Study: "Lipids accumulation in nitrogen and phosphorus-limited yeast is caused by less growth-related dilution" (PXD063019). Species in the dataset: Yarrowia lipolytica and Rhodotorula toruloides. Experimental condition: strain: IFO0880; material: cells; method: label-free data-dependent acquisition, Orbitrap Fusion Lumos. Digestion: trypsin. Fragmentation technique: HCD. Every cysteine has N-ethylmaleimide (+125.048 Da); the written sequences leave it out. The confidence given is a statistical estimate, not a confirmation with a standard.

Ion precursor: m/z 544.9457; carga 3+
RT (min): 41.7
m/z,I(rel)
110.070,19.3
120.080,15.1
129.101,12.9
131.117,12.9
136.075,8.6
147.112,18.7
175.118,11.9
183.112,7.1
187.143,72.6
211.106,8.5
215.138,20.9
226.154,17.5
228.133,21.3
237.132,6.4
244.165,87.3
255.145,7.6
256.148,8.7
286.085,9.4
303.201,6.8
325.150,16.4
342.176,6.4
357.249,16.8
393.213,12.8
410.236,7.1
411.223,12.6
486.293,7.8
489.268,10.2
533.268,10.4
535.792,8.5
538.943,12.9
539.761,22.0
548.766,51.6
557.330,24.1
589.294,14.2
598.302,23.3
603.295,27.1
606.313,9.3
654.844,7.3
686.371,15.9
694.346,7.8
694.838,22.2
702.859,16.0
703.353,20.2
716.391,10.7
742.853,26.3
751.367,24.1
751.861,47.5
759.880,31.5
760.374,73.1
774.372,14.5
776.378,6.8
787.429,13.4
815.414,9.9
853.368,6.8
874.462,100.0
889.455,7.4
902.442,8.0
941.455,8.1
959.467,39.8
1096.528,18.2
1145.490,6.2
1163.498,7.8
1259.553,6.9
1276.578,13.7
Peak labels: y1 +K at 147.112; y2 +P at 244.165; y3 +L at 357.249; y4 +E at 486.293; y5 +A at 557.330; y6 +E at 686.371; y7 +E at 815.414; y8 +S at 902.442; y9 +G at 959.467; y10 +H at 1096.528; y10^2 at 548.766; y11^2 +V at 598.302; y12^2 +L at 654.844; y13^2 +N(-17.03) at 703.353; y14^2 +N at 760.374; b2 +LN at 228.133; b3 +N(-17.03) at 325.150; b12 at 1276.578; y1-H2O at 129.101; y2-H2O at 226.154; y9-H2O at 941.455; y10-H2O^2 at 539.761; y11-H2O^2 at 589.294; y13-H2O^2 at 694.346; y13-NH3^2 at 694.838; y14-H2O^2 at 751.367; y14-NH3^2 at 751.861; b2-NH3 at 211.106; b12-NH3 at 1259.553; p-H2O^3 at 538.943; int AELP at 411.223; immonium H at 110.070
Rank 1: LNN(-17.03)LVHGSEEAELPK
Probability correct: 75%